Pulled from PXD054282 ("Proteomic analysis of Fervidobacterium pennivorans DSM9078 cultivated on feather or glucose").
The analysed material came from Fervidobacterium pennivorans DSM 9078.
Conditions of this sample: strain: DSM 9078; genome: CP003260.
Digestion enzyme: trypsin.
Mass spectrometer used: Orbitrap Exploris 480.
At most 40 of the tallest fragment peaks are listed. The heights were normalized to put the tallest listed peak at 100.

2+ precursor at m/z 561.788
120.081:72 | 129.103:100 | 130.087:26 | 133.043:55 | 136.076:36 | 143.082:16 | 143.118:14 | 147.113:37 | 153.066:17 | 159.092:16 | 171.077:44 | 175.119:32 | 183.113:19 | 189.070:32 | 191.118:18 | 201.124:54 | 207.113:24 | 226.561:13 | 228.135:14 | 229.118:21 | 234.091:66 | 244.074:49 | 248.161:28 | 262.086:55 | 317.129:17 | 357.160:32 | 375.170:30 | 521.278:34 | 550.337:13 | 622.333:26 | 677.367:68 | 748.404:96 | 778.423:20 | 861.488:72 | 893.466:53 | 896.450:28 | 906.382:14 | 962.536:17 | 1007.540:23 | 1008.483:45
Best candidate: C[+57.0215]TLAGVC[+57.0215]ITK
Conf.: 99%
Calculated mass: 1121.5573 Da; Backbone bonds with an ion: 7 of 9; Protein: Indolepyruvate oxidoreductase subunit IorA (Ferpe_0303, H9UAA1); Protein positions: 560-569; Taxon: Fervidobacterium pennivorans; Neutral mass: 1121.561 Da; Stretches of unproven order: G5-V6, C7-I8
Fragment ions:
* 147.113 = y1 +K
* 248.161 = y2 +T
* 521.278 = y4 +C[+57.0215]I
* 677.367 = y6 +GV
* 748.404 = y7 +A
* 861.488 = y8 +L
* 962.536 = y9 +T
* 262.086 = b2 +C[+57.0215]T
* 375.170 = b3 +L
* 129.103 = y1-18
* 130.087 = y1-17
* 244.074 = b2-18
* 357.160 = b3-18
* 133.043 = a1
* 234.091 = a2
* 228.135 = AGV internal
* 317.129 = GVC[+57.0215] internal